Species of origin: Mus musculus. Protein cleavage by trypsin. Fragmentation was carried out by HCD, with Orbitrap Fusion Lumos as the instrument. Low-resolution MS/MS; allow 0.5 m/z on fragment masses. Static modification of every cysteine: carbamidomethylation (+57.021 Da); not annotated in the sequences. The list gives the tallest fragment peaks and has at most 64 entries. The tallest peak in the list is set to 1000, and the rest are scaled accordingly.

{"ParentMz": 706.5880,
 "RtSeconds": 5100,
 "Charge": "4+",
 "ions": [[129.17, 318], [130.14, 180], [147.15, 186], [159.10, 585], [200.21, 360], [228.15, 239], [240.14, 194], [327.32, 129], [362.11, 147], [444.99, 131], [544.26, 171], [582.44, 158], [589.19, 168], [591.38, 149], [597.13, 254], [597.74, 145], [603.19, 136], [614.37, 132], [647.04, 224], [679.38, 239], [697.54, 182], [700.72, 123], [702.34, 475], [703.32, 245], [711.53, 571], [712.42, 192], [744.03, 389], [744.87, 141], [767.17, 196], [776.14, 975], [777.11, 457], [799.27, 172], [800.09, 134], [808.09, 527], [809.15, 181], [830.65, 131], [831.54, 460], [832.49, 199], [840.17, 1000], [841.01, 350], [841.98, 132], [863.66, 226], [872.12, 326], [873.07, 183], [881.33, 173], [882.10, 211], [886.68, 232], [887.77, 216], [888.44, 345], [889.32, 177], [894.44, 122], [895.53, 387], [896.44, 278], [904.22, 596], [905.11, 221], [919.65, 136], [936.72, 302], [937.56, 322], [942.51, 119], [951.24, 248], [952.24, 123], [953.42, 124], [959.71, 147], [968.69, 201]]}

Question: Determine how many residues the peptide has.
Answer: 22 residues in total.

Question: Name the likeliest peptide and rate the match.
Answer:
1. VKDMDLWEQQEEERITTM[+15.9949]QLER	0.99

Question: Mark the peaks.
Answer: imm. W (159.10), a2 (200.21), b2 (228.15), b7^2+ (444.99), y9^2+ (582.44), b5 (589.19), y14^3+ (603.19), y10^2+ (647.04), y11^2+ (711.53), y12^2+ (776.14), y13^2+ (840.17), b7 (888.44), b7 13C (889.32), y7 (894.44), y14^2+ (904.22), y15^2+ (968.69)

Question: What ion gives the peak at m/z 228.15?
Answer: m/z 228.15 is assigned as b2, that is, the first 2 residues (VK), charge 1+.

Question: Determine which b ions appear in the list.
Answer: b2, b5 and b7.

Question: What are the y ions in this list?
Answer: y7, y9, y10, y11, y12, y13, y14 and y15.

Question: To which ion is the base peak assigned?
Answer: Peak at m/z 840.17, assigned y13^2+: the last 13 residues (QEEERITTMQLER), charge 2+.